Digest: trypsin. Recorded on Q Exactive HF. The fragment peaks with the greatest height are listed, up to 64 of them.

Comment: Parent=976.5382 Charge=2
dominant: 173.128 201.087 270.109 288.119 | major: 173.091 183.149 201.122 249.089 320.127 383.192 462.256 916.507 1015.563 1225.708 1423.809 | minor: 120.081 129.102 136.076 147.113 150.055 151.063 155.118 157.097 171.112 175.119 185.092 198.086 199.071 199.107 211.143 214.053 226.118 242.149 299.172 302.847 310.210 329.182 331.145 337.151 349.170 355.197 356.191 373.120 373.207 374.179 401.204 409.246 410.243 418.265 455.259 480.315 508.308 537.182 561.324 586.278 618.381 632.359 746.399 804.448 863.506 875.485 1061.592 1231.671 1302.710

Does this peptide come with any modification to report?
Negative.

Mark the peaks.
129.102 is y1-H2O; 147.113 is y1; 157.097 is internal-VG; 171.112 is internal-GL; 173.091 is a2; 173.128 is internal-SI-CO; 183.149 is internal-PI-CO; 199.107 is internal-PT; 201.087 is b2; 201.122 is internal-SI; 211.143 is internal-PI; 226.118 is internal-QP; 242.149 is internal-IQ; 270.109 is b3-H2O; 288.119 is b3; 299.172 is internal-LNA; 310.210 is internal-PIV; 329.182 is internal-SIQ; 349.170 is y3; 356.191 is internal-GLNA; 373.207 is a4; 383.192 is b4-H2O; 401.204 is b4; 409.246 is internal-PTPI; 462.256 is y4; 480.315 is internal-PIVGL; 508.308 is internal-PTPIV; 561.324 is y5; 632.359 is y6; 746.399 is y7; 916.507 is y9; 1015.563 is y10; 1225.708 is y12; 1302.710 is b13-H2O; 1423.809 is y14

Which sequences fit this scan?
#1 AESIQPTPIVGLNAVLSDK 99%
Probable second peptide in the scan: TM(+15.99)AC(+57.02)GIAGLSVAADSLSAIK (2+, m/z 976.50): 249.089 is b2; 320.127 is b3; 418.265 is y4; 537.182 is b5; 618.381 is y6; 804.448 is y8; 875.485 is y9